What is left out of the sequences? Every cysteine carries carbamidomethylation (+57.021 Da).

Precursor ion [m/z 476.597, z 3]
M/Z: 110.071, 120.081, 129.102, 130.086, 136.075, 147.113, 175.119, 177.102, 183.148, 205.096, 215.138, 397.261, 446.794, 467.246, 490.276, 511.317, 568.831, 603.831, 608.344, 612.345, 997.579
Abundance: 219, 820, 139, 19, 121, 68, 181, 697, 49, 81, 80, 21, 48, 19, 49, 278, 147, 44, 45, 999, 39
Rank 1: GFSDEVIHVLRR
Confidence: 0.99
Chemical formula: C63H102N20O18; Explained intensity: 85%; Protein's organism: Pseudomonas putida; Neutral mass: 1426.769 Da; Order not shown by the fragments: G1-F2, I7-R11
Fragment annotation:
m/z 110.071: imm(H)
m/z 120.081: imm(F)
m/z 175.119: y1
m/z 177.102: a2
m/z 205.096: b2
m/z 397.261: y6^2
m/z 446.794: y7^2
m/z 511.317: y8^2
m/z 568.831: y9^2
m/z 603.831: y10-NH3^2
m/z 612.345: y10^2

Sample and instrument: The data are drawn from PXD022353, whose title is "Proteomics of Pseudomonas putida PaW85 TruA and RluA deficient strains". Sample source (organism): Pseudomonas putida KT2440. Experimental condition: strain: PaW85 (KT2440 isogenic); material: whole cells; genotype: rluA deletion; medium: M9 glucose + casamino acids; time: mid-log phase. The proteins were cleaved with trypsin. Mass spectrometer: LTQ Orbitrap XL.